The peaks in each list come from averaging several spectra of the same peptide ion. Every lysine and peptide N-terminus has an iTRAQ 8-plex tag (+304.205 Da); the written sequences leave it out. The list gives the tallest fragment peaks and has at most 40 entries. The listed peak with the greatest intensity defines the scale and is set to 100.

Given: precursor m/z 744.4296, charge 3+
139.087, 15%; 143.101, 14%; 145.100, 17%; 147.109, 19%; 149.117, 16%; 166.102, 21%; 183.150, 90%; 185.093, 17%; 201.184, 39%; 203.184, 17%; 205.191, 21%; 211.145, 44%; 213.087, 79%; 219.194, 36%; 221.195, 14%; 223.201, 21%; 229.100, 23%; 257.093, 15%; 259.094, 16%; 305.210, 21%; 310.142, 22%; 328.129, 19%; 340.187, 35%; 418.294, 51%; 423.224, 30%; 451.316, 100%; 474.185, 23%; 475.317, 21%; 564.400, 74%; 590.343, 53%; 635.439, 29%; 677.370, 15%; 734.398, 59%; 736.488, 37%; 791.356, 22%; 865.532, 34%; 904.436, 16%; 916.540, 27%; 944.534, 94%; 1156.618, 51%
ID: IGN[+0.9840]SGPLPDPIETAIK (prob. 99%)
Modifications: deamidation on N3; Molecular formula: C86[13C]14H167N23[15N]2O31; Calculated monoisotopic mass: 2230.2670 Da; Share of listed intensity explained: 72%; Backbone bonds with an ion: 12 of 15; Taxon: Escherichia coli
Peak assignments: 183.15 = int. PL-28 | 185.09 = int. PD-28 | 211.15 = int. PL | 213.09 = int. PD | 305.21 = whole tag | 310.14 = int. PDP | 340.19 = int. PIE | 418.29 = b1 | 423.22 = int. PLPD | 451.32 = y1 | 475.32 = b2 | 564.40 = y2 | 590.34 = b3 | 635.44 = y3 | 677.37 = b4 | 734.40 = b5 | 736.49 = y4 | 865.53 = y5 | 916.54 = a7 | 944.53 = b7 | 1156.62 = b9

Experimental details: The sample under study is from Escherichia coli. Method used for fragmentation: HCD.